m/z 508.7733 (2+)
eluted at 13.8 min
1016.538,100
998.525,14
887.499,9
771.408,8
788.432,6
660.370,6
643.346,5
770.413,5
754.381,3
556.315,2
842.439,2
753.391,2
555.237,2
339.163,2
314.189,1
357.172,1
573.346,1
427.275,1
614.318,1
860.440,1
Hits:
- EVQSEIRR, 99%
Mods: none
Chemical formula: C41H73N15O15
Calculated monoisotopic mass: 1015.5411 Da
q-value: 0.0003
Fragment matches: {"y2-NH3": 314.189, "b3-H2O": 339.163, "b3": 357.172, "y3-NH3": 427.275, "b5-H2O": 555.237, "y4-NH3": 556.315, "y4": 573.346, "y5-NH3": 643.346, "y5": 660.370, "y6-H2O": 770.413, "y6-NH3": 771.408, "y6": 788.432, "b7": 842.439, "y7": 887.499, "prec": 1016.538}

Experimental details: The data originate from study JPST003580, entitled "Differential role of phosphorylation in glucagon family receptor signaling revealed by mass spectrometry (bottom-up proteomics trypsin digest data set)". Sample from Homo sapiens. The sample: strain: FreeStyle 293-F; material: cells; treatment: GIP (1-42); dose: 1 µM; time: 10 min. Proteins were cut into peptides with trypsin.